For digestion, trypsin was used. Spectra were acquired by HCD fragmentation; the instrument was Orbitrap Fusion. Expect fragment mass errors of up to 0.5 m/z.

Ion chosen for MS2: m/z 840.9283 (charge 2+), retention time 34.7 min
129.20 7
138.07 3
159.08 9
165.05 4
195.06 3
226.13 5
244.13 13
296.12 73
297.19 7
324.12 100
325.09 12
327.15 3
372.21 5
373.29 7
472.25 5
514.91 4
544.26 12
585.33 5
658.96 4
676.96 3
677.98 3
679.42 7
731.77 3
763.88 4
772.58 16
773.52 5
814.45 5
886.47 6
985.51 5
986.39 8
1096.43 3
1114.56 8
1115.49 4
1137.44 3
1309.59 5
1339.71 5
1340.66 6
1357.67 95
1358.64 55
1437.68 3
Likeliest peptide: none found
Neutral mass: 1679.842 Da